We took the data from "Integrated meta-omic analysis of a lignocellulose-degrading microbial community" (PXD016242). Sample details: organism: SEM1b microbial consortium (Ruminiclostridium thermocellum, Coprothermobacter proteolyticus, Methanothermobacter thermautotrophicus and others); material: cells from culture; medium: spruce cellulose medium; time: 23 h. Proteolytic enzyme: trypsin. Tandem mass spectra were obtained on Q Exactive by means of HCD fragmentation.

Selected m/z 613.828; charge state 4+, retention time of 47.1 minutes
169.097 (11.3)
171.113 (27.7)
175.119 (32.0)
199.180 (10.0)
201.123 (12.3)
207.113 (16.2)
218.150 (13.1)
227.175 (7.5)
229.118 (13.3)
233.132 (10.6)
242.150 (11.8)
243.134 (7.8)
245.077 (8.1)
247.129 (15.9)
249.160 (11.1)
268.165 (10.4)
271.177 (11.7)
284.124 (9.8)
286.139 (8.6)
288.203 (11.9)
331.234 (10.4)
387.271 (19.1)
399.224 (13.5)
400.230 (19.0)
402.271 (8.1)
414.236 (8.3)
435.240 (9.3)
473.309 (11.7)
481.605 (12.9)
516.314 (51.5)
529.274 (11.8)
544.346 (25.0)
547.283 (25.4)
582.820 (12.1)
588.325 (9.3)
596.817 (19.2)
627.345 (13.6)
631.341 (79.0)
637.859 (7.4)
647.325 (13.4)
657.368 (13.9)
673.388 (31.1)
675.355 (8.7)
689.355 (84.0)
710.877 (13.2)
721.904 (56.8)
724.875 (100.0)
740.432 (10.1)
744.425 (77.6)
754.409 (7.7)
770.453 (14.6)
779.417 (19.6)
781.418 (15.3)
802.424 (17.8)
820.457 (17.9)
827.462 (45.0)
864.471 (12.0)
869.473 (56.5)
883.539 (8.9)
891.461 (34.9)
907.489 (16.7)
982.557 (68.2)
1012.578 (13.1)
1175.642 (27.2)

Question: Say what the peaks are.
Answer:
175.119  y1 +R
288.203  y2 +I
387.271  y3 +V
516.314  y4 +E
631.341  y5 +N(deam)
744.425  y6 +I
891.461  y7 +M(ox)
171.113  b2 +LG
242.150  b3 +A
802.424  b7
547.283  b10^2 +PHG
596.817  b11^2 +V
689.355  b13^2 +AN
724.875  b14^2 +A
781.418  b15^2 +L
271.177  y2-17
827.462  y7-64
201.123  int(IN(deam)-28)
229.118  int(IN(deam))
245.077  int(N(deam)E)

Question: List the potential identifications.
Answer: LGAFYHLPHGVANALM(ox)IN(deam)EVIR
ID confidence: 99%
Next best: none

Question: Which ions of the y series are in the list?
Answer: y1, y2, y3, y4, y5, y6 and y7.

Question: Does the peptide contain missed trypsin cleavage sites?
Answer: It has none.

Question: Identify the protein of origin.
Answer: Aldehyde-alcohol dehydrogenase (Cthe_0423, A3DCI2, Acetivibrio thermocellus), residues 736 to 757.